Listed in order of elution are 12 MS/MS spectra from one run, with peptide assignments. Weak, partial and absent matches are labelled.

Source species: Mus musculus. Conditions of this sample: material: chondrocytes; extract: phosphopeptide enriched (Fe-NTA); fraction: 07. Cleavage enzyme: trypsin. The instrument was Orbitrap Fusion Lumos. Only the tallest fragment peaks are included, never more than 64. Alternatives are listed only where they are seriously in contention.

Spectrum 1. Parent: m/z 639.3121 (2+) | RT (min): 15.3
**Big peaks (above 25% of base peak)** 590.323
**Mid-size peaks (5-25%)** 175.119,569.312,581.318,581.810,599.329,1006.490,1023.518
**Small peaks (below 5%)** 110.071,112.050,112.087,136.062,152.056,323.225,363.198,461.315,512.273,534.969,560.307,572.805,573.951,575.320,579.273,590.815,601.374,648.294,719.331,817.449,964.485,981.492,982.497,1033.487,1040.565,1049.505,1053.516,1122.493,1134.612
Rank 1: (+304.21)-RAS(+79.97)SESTR
Certainty: 98%
Alternative assignments: none close
Annotation: 175.119 y1 | 363.198 y3 | 579.273 y5 | 461.315 b1 | 648.294 y6-H3PO4 | 719.331 y7-H3PO4 | 601.374 b3-H3PO4 | 817.449 b5-H3PO4 | 590.323 prec-H3PO4++ | 112.087 imm(R-NH3)

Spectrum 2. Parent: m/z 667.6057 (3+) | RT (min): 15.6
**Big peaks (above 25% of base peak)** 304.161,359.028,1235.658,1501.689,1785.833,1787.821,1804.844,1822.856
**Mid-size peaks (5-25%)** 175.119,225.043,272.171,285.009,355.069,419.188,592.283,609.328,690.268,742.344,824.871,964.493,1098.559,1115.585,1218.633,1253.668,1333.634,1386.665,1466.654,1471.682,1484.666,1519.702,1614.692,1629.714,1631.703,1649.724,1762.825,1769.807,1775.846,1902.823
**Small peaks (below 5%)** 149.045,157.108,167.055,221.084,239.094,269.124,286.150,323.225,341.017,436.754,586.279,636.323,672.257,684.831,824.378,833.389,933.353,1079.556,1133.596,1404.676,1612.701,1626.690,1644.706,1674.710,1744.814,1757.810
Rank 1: (+304.21)-RAS(+79.97)RDQDSS(+79.97)DDER
Certainty: 50%
Alternative assignments: (+304.21)-RAS(+79.97)RDQDS(+79.97)SDDER, probability 50%
The site of the modification is ambiguous.
Annotation for the leading candidate: 175.119 y1 | 304.161 y2 | 419.188 y3 | 1098.559 b6 | 157.108 y1-H2O | 286.150 y2-H2O | 690.268 y6-H3PO4 | 933.353 y8-H3PO4 | 436.754 b5-H3PO4++ | 1115.585 b7-H3PO4 | 1484.666 b10-H3PO4

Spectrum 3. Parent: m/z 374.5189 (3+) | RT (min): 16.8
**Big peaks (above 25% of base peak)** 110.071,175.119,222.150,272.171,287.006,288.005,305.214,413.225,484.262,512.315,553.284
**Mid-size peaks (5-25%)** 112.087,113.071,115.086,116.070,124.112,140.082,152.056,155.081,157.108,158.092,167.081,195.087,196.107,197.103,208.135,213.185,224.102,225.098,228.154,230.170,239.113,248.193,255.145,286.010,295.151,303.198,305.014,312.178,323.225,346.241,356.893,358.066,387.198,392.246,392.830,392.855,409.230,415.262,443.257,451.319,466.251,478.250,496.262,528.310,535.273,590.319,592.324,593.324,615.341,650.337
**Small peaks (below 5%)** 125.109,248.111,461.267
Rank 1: (+304.21)-SS(+79.97)PGPHR
Certainty: 80%
Alternative assignments: (+304.21)-S(+79.97)SPGPHR, probability 15%
The site of the modification is ambiguous.
Annotation for the leading candidate: 175.119 y1 | 312.178 y2 | 409.230 y3 | 466.251 y4 | 392.246 b1 | 157.108 y1-H2O | 158.092 y1-NH3 | 295.151 y2-NH3 | 461.267 b2-H3PO4 | 615.341 b4-H3PO4 | 110.071 imm(H) | 112.087 imm(R-NH3) | 305.214 intact tag

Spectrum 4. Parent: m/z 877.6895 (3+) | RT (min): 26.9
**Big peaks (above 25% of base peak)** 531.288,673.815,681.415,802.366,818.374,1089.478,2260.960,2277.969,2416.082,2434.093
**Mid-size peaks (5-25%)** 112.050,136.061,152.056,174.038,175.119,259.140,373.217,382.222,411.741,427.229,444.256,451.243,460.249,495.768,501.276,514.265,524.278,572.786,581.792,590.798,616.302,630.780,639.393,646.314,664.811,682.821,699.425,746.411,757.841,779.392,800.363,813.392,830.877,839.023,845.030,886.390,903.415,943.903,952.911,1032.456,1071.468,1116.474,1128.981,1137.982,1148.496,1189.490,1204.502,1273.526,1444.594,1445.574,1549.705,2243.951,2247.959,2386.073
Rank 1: (+304.21)-RQSSSS(+79.97)AGDS(+79.97)DGEQEDSPATR
Certainty: 50%
Alternative assignments: (+304.21)-RQSSS(+79.97)SAGDS(+79.97)DGEQEDSPATR, probability 30%; (+304.21)-RQSS(+79.97)SSAGDS(+79.97)DGEQEDSPATR, probability 10%; (+304.21)-RQS(+79.97)SSSAGDS(+79.97)DGEQEDSPATR, probability 5%
The site of the modification is ambiguous.
Annotation for the leading candidate: 175.119 y1 | 444.256 y4 | 531.288 y5 | 646.314 y6 | 903.415 y8 | 1032.456 y9 | 1089.478 y10 | 1204.502 y11 | 382.222 b4++ | 630.780 b9++ | 259.140 y2-NH3 | 427.229 y4-NH3 | 514.265 y5-NH3 | 886.390 y8-NH3 | 1273.526 y12-H3PO4 | 1445.574 y14-H3PO4 | 746.411 b4-NH3 | 373.217 b4-H2O++ | 460.249 b6-H3PO4++ | 1071.468 b7-NH3 | 495.768 b7-H3PO4++ | 524.278 b8-H3PO4++ | 581.792 b9-H3PO4++ | 1444.594 b11-H3PO4 | 845.030 prec-H3PO4+++

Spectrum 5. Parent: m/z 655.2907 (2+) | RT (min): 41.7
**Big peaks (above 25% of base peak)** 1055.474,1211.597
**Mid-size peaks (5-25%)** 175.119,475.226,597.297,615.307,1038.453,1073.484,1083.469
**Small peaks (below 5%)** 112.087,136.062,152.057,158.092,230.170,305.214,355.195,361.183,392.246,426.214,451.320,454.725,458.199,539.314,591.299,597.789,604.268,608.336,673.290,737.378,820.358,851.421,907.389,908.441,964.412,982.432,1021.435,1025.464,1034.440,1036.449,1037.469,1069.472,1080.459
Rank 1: (+304.21)-SFS(+79.97)ENGER
Certainty: 99%
Alternative assignments: none close
Annotation: 175.119 y1 | 361.183 y3 | 475.226 y4 | 604.268 y5 | 392.246 b1 | 539.314 b2 | 158.092 y1-NH3 | 458.199 y4-NH3 | 673.290 y6-H3PO4 | 820.358 y7-H3PO4 | 608.336 b3-H3PO4 | 737.378 b4-H3PO4 | 851.421 b5-H3PO4 | 908.441 b6-H3PO4 | 112.087 imm(R-NH3) | 305.214 intact tag

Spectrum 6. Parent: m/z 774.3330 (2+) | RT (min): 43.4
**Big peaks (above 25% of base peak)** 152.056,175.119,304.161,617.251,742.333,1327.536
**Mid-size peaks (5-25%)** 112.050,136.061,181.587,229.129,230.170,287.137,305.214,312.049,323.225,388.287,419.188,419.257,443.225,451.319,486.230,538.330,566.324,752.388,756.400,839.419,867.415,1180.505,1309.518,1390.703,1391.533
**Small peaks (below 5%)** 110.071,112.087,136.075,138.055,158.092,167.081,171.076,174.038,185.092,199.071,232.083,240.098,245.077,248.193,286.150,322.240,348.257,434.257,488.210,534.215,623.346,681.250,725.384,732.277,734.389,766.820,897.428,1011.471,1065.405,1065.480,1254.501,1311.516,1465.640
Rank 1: (+304.21)-NFGEDM(+15.99)DDER
Certainty: 99%
Alternative assignments: none close
Annotation: 175.119 y1 | 304.161 y2 | 419.188 y3 | 534.215 y4 | 681.250 y5 | 419.257 b1 | 566.324 b2 | 623.346 b3 | 752.388 b4 | 867.415 b5 | 158.092 y1-NH3 | 286.150 y2-H2O | 287.137 y2-NH3 | 617.251 y5-CH4SO | 732.277 y6-CH4SO | 1065.405 y9-CH4SO | 1065.480 b7-CH4SO | 1180.505 b8-CH4SO | 538.330 a2 | 839.419 a5 | 742.333 prec-CH4SO++ | 112.087 imm(R-NH3) | 305.214 intact tag

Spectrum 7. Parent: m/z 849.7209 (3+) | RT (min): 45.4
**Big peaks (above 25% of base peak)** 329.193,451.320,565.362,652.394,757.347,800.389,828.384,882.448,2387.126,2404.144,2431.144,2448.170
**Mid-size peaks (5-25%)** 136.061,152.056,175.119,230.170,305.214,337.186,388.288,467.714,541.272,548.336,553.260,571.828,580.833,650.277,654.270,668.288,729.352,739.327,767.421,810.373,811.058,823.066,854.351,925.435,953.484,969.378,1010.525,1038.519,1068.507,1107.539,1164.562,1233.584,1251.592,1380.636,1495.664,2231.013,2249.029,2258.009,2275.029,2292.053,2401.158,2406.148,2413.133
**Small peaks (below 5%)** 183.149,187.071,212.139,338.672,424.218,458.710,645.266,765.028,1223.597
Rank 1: (+304.21)-LRPS(+79.97)TSVDEEDEESERER
Certainty: 25%
Alternative assignments: (+304.21)-LRPSTS(+79.97)VDEEDEESERER, probability 20%; (+304.21)-LRPST(+79.97)SVDEEDEESERER, probability 15%
The site of the modification is ambiguous.
Annotation for the leading candidate: 175.119 y1 | 338.672 y5++ | 467.714 y7++ | 654.270 y10++ | 458.710 y7-H2O++ | 645.266 y10-H2O++ | 1223.597 b8-NH3 | 571.828 b8-H3PO4++ | 2275.029 b17-H3PO4 | 305.214 intact tag

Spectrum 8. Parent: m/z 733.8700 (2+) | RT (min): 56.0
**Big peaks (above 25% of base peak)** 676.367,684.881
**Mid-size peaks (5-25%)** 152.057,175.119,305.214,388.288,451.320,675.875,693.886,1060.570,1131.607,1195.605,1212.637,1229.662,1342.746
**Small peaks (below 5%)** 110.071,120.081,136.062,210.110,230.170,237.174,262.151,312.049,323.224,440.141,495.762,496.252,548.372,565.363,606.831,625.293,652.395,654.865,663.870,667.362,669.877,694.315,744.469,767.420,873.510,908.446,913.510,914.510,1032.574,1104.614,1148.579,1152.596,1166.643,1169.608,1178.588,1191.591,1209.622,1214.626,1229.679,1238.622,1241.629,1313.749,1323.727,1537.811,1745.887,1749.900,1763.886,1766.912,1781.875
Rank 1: (+304.21)-RTLS(+79.97)ESFSR
Certainty: 90%
Alternative assignments: (+304.21)-RT(+79.97)LSESFSR, probability 10%
The site of the modification is ambiguous.
Annotation for the leading candidate: 175.119 y1 | 262.151 y2 | 496.252 y4 | 625.293 y5 | 694.315 y6-H3PO4 | 908.446 y8-H3PO4 | 744.469 b4-H3PO4 | 873.510 b5-H3PO4 | 684.881 prec-H3PO4++ | 120.081 imm(F) | 305.214 intact tag

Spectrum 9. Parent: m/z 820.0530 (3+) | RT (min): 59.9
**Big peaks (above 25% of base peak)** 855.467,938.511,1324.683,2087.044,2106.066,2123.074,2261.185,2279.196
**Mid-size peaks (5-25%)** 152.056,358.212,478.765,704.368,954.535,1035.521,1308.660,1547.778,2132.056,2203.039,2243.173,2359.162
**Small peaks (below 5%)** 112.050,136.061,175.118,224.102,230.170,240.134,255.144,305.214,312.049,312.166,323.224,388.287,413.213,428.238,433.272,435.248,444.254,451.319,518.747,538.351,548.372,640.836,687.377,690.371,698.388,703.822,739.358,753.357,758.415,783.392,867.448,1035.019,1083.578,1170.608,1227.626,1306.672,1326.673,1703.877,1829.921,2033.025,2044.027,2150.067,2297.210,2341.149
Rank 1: (+304.21)-QGS(+79.97)RPGS(+79.97)PGSEVPAASVTGPR
Certainty: 99%
Alternative assignments: none close
Annotation: 175.118 y1 | 687.377 y7 | 758.415 y8 | 855.467 y9 | 428.238 y9++ | 954.535 y10 | 1083.578 y11 | 1170.608 y12 | 1227.626 y13 | 1324.683 y14 | 433.272 b1 | 255.144 y2-NH3 | 312.166 y3-NH3 | 413.213 y4-NH3 | 1306.672 y14-H2O | 1547.778 y17-H3PO4 | 1703.877 y18-H3PO4 | 358.212 b4-H3PO4++ | 435.248 b6-H3PO4++ | 518.747 b7-H3PO4++ | 703.822 b11-H3PO4++ | 753.357 b12-H3PO4++ | 240.134 internal-PAA | 305.214 intact tag

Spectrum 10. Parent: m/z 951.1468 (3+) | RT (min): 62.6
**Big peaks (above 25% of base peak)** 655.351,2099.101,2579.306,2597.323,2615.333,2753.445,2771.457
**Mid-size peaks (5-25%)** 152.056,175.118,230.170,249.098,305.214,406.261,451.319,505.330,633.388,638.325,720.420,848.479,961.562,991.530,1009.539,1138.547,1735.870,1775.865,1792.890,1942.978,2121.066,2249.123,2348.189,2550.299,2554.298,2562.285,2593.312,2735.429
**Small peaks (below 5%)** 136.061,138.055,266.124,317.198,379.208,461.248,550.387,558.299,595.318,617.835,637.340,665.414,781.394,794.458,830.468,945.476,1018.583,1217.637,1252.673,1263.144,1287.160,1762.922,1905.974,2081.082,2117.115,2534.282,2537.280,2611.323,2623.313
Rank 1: (+304.21)-TVQSQIGPSSTESRPLGS(+79.97)PPNATR
Certainty: 95%
Alternative assignments: none close
Annotation: 175.118 y1 | 461.248 y4 | 558.299 y5 | 655.351 y6 | 406.261 b1 | 505.330 b2 | 633.388 b3 | 720.420 b4 | 848.479 b5 | 961.562 b6 | 1018.583 b7 | 1762.922 b14 | 637.340 y6-H2O | 638.325 y6-NH3 | 781.394 y8-H3PO4 | 991.530 y10-H3PO4 | 617.835 y12-H3PO4++ | 1735.870 y17-H3PO4 | 1792.890 y18-H3PO4 | 1905.974 y19-H3PO4 | 2121.066 y21-H3PO4 | 2249.123 y22-H3PO4 | 2348.189 y23-H3PO4 | 830.468 b5-H2O | 2099.101 b18-H3PO4 | 945.476 prec-NH3+++ | 305.214 intact tag

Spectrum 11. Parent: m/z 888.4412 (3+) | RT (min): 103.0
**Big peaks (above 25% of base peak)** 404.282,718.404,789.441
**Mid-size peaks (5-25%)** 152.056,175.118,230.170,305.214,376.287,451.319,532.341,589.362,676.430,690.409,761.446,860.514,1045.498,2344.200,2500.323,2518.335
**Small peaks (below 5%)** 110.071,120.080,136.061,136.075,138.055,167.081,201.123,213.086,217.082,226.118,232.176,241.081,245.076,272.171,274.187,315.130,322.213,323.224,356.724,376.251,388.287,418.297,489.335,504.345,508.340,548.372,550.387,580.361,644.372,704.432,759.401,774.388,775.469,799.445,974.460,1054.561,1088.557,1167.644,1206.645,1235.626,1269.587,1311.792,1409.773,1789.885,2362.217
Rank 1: (+304.21)-VM(+15.99)RS(+79.97)PESQLFSIEDIQEVR
Certainty: 70%
Alternative assignments: (+304.21)-VM(+15.99)RSPES(+79.97)QLFSIEDIQEVR, probability 15%
The site of the modification is ambiguous.
Annotation for the leading candidate: 175.118 y1 | 274.187 y2 | 644.372 y5 | 759.401 y6 | 1088.557 y9 | 1235.626 y10 | 1789.885 y15 | 404.282 b1 | 376.287 a1 | 120.080 imm(F) | 305.214 intact tag

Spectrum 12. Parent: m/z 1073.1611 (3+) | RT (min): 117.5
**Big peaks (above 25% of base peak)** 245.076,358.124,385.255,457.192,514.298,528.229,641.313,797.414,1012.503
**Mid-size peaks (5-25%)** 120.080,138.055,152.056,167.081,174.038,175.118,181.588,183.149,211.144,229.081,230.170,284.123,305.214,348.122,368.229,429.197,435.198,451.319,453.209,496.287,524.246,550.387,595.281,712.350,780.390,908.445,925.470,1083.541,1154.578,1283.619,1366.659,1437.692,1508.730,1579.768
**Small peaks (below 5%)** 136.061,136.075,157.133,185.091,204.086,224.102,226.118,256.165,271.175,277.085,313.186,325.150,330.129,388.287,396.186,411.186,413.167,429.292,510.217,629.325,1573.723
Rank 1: (+42.01)-ADEVALALQAAGS(+79.97)PSAAAAM(+15.99)EAASQPADEPLR
Certainty: 85%
Alternative assignments: (+42.01)-ADEVALALQAAGSPS(+79.97)AAAAM(+15.99)EAASQPADEPLR, probability 15%
The site of the modification is ambiguous.
Annotation for the leading candidate: 175.118 y1 | 385.255 y3 | 514.298 y4 | 629.325 y5 | 797.414 y7 | 925.470 y8 | 1012.503 y9 | 1083.541 y10 | 1154.578 y11 | 1283.619 y12 | 229.081 b2 | 358.124 b3 | 457.192 b4 | 528.229 b5 | 641.313 b6 | 712.350 b7 | 271.175 y2-NH3 | 368.229 y3-NH3 | 496.287 y4-H2O | 780.390 y7-NH3 | 908.445 y8-NH3 | 1366.659 y13-CH4SO | 1437.692 y14-CH4SO | 1508.730 y15-CH4SO | 1579.768 y16-CH4SO | 510.217 b5-H2O | 330.129 a3 | 429.197 a4 | 167.081 internal-PS-H2O | 183.149 internal-PL-CO | 185.091 internal-PS | 211.144 internal-PL | 226.118 internal-QP | 245.076 internal-DE | 256.165 internal-ALA | 277.085 internal-M(+15.99)E | 284.123 internal-PAD | 313.186 internal-ALQ | 348.122 internal-AM(+15.99)E | 413.167 internal-PADE